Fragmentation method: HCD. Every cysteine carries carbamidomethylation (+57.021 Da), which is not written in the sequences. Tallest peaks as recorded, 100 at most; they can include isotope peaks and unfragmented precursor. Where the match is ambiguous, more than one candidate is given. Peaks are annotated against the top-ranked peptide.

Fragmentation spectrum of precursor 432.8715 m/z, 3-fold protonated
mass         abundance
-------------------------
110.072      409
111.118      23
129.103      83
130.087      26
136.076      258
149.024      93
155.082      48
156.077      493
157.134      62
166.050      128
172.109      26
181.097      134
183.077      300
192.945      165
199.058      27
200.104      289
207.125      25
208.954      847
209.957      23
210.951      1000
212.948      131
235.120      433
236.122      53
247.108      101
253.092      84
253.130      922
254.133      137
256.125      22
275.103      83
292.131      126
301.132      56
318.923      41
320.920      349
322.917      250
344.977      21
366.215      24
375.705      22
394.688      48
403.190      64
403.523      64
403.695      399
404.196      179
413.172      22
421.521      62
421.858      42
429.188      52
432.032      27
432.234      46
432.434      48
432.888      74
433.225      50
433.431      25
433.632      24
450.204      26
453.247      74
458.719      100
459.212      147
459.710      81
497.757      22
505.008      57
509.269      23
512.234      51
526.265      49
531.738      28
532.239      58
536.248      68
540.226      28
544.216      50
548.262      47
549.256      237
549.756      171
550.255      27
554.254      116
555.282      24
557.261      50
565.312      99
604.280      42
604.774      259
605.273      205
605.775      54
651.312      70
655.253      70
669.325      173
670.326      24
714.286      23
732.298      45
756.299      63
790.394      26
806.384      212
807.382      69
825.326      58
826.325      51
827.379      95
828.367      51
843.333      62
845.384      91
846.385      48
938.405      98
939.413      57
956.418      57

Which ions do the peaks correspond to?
[(156.077, "y1 +H"), (253.130, "y2 +P"), (366.215, "y3 +L"), (453.247, "y4 +S"), (669.325, "y6 +DT"), (806.384, "y7 +H"), (403.695, "y7(2+)"), (549.256, "y9(2+) +YQ"), (200.104, "b2 +AQ"), (235.120, "y2-18"), (651.312, "y6-18"), (394.688, "y7-18(2+)"), (458.719, "y8-18(2+)"), (459.212, "y8-17(2+)"), (604.280, "y10-18(2+)"), (604.774, "y10-17(2+)"), (183.077, "b2-17"), (172.109, "a2"), (253.092, "int HD"), (292.131, "int QY"), (429.188, "int YQH"), (544.216, "int YQHD"), (110.072, "imm H"), (136.076, "imm Y"), (236.122, "y2-18 iso1"), (254.133, "y2 iso1"), (404.196, "y7(2+) iso1"), (459.710, "y8-17(2+) iso1"), (549.756, "y9(2+) iso1"), (550.255, "y9(2+) iso2"), (605.273, "y10-17(2+) iso1"), (605.775, "y10-17(2+) iso2"), (670.326, "y6 iso1"), (807.382, "y7 iso1")]

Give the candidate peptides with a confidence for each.
AQYQHDTSLPH
How sure: 0.99
Runners-up: none found